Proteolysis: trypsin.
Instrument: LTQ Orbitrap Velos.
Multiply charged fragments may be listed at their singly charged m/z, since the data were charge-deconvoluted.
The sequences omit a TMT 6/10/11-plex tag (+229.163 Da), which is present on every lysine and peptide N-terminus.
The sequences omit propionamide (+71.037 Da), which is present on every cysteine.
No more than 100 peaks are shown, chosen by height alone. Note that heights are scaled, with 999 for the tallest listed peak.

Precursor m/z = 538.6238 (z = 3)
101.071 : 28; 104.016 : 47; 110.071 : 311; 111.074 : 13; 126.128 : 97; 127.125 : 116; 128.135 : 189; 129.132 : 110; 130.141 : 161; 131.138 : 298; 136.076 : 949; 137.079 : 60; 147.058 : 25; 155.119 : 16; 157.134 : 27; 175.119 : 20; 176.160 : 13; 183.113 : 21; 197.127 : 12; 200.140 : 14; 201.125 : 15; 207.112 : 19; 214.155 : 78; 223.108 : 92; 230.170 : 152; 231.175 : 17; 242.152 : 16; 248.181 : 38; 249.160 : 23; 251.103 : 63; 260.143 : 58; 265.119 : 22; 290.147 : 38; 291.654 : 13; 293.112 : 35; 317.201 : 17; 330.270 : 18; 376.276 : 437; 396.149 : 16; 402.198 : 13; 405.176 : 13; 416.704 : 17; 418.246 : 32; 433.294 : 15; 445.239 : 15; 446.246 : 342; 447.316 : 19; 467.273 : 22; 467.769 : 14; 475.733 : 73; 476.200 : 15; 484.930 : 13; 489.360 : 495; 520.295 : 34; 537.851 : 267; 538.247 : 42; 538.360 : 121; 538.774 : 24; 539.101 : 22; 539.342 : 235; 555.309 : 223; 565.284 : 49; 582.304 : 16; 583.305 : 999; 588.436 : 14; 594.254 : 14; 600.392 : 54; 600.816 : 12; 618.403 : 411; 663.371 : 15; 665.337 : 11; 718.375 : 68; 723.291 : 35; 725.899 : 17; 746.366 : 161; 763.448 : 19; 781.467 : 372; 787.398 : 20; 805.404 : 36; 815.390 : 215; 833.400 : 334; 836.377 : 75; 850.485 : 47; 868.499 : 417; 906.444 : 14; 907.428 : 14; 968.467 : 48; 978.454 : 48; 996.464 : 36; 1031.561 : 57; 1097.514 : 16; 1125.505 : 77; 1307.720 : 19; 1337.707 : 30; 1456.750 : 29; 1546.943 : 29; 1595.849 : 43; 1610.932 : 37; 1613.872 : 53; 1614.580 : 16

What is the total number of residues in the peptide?
9 residues long.

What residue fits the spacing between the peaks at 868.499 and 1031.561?
The two peaks differ by 163.062; this matches tyrosine (Y), residue mass 163.063.

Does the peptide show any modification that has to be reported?
Negative.

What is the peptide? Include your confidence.
SEHYSYELK
Estimated confidence: 99%

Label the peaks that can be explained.
| m/z | ion |
|---|---|
| 583.305 | b3 |
| 136.076 | imm(Y) |
| 489.360 | y2 |
| 376.276 | y1 |
| 868.499 | y5 |
| 618.403 | y3 |
| 781.467 | y4 |
| 446.246 | b2 |
| 833.400 | b5 |
| 110.071 | imm(H) |
| 131.138 | reporter |
| 555.309 | a3 |
| 815.390 | b5-H2O |
| 128.135 | reporter |
| 130.141 | reporter |
| 746.366 | b4 |
| 230.170 | tag ion |
| 127.125 | reporter |
| 129.132 | reporter |
| 126.128 | reporter |
| 223.108 | internal-YS-CO |
| 1125.505 | b7 |
| 718.375 | a4 |
| 251.103 | internal-YS |
| 137.079 | imm(Y) iso1 |
| 1031.561 | y6 |
| 600.392 | y3-H2O |
| 978.454 | b6-H2O |
| 968.467 | a6 |
| 850.485 | y5-H2O |
| 996.464 | b6 |
| 805.404 | a5 |
| 293.112 | internal-YE |
| 418.246 | a2 |
| 265.119 | internal-YE-CO |
| 231.175 | tag ion iso1 |
| 317.201 | b1 |
| 1097.514 | a7 |
| 111.074 | imm(H) iso1 |

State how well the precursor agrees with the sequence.
Calculated m/z 538.6240 implies an error of -0.4 ppm.